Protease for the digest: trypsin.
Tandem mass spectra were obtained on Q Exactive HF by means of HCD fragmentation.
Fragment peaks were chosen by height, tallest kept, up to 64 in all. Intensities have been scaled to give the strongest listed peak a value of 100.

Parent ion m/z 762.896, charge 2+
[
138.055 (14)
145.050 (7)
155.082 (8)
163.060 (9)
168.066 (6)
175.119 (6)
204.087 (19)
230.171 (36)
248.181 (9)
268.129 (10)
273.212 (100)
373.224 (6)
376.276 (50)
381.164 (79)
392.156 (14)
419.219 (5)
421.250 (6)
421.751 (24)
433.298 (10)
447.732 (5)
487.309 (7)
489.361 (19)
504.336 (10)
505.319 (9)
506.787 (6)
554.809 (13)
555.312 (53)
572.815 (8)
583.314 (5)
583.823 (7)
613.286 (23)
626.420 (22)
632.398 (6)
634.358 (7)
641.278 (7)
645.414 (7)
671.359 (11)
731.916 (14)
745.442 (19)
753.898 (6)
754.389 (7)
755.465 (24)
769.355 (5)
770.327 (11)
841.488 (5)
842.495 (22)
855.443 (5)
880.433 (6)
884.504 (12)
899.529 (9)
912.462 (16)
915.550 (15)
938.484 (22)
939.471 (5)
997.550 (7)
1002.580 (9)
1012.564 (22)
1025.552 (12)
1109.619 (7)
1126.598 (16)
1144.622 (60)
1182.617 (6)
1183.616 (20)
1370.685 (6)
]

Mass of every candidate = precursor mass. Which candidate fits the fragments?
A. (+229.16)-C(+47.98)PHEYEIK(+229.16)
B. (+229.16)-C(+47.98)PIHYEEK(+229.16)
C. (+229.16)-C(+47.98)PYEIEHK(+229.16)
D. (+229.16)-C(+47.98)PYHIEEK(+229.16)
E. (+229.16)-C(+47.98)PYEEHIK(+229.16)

Which one? E, (+229.16)-C(+47.98)PYEEHIK(+229.16).

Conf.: good
Peaks accounted for: 230.171 = intact tag, 376.276 = y(1), 381.164 = b(1), 489.361 = y(2), 572.815 = y(7)^2+, 613.286 = a(3), 626.420 = y(3), 641.278 = b(3), 755.465 = y(4), 769.355 = internal PYEEHI, 770.327 = b(4), 884.504 = y(5), 1144.622 = y(7)